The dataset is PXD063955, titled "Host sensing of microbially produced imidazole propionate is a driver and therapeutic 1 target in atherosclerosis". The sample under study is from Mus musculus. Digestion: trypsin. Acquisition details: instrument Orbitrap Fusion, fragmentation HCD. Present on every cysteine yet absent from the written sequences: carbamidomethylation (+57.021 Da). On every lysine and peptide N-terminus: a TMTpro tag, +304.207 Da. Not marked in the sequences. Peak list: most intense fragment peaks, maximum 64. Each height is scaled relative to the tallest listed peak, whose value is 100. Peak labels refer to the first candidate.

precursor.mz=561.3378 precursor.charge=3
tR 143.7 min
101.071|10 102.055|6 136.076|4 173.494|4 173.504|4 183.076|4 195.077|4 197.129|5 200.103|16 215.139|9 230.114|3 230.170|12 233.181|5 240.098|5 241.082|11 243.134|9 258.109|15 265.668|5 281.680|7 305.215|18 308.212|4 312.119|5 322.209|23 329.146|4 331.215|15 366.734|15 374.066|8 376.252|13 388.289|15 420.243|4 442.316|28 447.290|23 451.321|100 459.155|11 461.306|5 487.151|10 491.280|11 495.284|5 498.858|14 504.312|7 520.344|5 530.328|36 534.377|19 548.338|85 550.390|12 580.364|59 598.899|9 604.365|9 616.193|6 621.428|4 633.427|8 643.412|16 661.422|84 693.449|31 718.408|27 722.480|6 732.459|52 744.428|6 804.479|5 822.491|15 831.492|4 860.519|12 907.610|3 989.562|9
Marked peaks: 451.321 = y1, 580.364 = y2, 693.449 = y3, 822.491 = y4, 376.252 = b1, 447.290 = b2, 548.338 = b3, 661.422 = b4, 732.459 = b5, 860.519 = b6, 989.562 = b7, 281.680 = y2-H2O(2+), 804.479 = y4-H2O, 530.328 = b3-H2O, 643.412 = b4-H2O, 520.344 = a3, 633.427 = a4, 197.129 = internal TL-H2O, 200.103 = internal AQ, 215.139 = internal TL, 230.114 = internal QE-CO, 240.098 = internal QE-H2O, 243.134 = internal EL, 258.109 = internal QE, 329.146 = internal AQE, 101.071 = immonium Q, 102.055 = immonium E, 305.215 = tag ion
Leading candidate: AATLAQELEK, probability 99%
Formula: C62[13C]14H130N14[15N]4O23
Explained intensity: 66%
Species: Mus musculus
Neutral mass: 1680.992 Da